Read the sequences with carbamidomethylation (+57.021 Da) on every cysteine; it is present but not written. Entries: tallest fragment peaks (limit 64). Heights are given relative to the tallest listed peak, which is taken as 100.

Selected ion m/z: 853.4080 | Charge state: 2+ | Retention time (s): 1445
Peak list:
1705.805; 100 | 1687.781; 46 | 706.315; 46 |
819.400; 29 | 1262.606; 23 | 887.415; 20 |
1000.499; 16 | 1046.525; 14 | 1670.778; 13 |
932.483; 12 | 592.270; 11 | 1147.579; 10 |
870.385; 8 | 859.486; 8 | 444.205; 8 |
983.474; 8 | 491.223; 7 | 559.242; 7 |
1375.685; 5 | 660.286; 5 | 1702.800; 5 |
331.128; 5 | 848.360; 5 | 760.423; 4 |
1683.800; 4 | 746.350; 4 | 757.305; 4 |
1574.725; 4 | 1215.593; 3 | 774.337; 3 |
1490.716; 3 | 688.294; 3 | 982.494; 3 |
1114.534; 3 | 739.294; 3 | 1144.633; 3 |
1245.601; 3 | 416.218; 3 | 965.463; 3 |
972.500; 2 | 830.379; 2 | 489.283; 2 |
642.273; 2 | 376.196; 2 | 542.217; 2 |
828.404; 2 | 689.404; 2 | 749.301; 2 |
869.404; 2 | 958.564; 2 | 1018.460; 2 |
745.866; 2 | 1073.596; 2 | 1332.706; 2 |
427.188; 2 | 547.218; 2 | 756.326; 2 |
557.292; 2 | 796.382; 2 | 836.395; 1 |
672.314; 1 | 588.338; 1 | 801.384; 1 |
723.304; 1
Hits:
1. NTDIDTNLINTN(+0.98)SNR (confidence 0.90)
2. NTDIDTNLINTNSN(+0.98)R (confidence 0.10)
PTMs: deamidation on N12
Formula: C67H112N22O30
Matched intensity: 74%
Bonds covered: 12 of 14
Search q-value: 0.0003
From protein: Uncharacterized protein (AM588_10001243, W2KKM9)
Location: 205-219
Protein's organism: Phytophthora nicotianae
Observed mass: 1704.801 Da
Annotated peaks (best match): 1705.81 p; 706.32 y6; 819.40 y7; 1262.61 y11; 887.42 b8; 1000.50 b9; 1046.53 y9; 932.48 y8; 592.27 y5; 1147.58 y10; 870.39 b8-NH3; 444.21 b4; 983.47 b9-NH3; 491.22 y4; 559.24 b5; 1375.69 y12; 660.29 b6; 331.13 b3; 757.31 b7-NH3; 1574.73 y14-NH3; 1215.59 b11; 774.34 b7; 1490.72 y13; 982.49 b9-H2O; 1114.53 b10; 416.22 a4; 972.50 a9; 642.27 b6-H2O; 376.20 y3; 542.22 b5-NH3; 869.40 b8-H2O; 745.87 y13(2+); 427.19 b4-NH3; 756.33 b7-H2O; 796.38 y14(2+); 801.38 y7-H2O

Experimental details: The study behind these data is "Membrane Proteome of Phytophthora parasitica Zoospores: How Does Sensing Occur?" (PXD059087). Taxonomy: Phytophthora nicotianae. Experimental condition: material: zoospore flagella membrane fraction; time: zoospore stage; medium: V8 liquid medium, then 2% water agar for 7 days, zoospores released in water; extract: membrane-enriched (Mem-PER), SDS-PAGE gel band in-gel tryptic digest. Digestion: trypsin. Instrument for these spectra: timsTOF Pro.